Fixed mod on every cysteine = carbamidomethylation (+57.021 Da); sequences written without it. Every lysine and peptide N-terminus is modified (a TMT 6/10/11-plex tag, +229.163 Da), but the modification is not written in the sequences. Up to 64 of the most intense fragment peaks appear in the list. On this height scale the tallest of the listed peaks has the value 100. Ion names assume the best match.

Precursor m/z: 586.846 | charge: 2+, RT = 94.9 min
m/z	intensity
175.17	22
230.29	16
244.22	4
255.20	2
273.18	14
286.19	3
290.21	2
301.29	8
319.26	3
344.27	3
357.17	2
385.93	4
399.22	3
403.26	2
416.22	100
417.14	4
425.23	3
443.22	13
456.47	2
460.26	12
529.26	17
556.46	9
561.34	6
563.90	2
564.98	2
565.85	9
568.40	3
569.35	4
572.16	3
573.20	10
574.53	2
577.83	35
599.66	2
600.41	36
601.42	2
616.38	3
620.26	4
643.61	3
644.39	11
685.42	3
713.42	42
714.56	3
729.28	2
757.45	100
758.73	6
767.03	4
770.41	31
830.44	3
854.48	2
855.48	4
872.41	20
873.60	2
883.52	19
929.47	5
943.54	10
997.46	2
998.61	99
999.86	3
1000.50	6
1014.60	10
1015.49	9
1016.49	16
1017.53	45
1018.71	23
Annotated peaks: y1 +R = 175.17 | y2 +D = 290.21 | y3 +L = 403.26 | y4 +G = 460.26 | y5 +I = 573.20 | y6 +A = 644.39 | y7 +L = 757.45 | y8 +D = 872.41 | b1 +A = 301.29 | b2 +D = 416.22 | b3 +L = 529.26 | b4 +A = 600.41 | b5 +I = 713.42 | b6 +G = 770.41 | b7 +L = 883.52 | b8 +D = 998.61 | y4-17 = 443.22 | y8-18 = 854.48 | b2-17 = 399.22 | a1 = 273.18 | a5 = 685.42 | precursor-18^2 = 577.83 | b2 isotope = 417.14 | b4 isotope = 601.42 | b5 isotope = 714.56 | y8 isotope = 873.60
Leading candidate: ADLAIGLDR
Posterior probability: 99%
Modifications: only the fixed ones | Formula: C48[13C]4H90N13[15N]O16 | Bond coverage: 8 of 8 | Protein's organism: Paratrimastix pyriformis | Precursor neutral mass: 1171.677 Da | Residues whose order the peaks leave open: none

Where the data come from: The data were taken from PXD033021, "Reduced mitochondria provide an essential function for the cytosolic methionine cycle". The sample comes from Paratrimastix pyriformis. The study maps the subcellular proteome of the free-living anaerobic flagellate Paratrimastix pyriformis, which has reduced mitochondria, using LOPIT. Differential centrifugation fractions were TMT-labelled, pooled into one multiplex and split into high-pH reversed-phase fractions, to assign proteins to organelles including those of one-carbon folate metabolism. The protein sample was treated with trypsin for digestion. Which instrument and fragmentation? Orbitrap Fusion and CID. Fragments were measured at unit resolution, so match them within 0.5 m/z.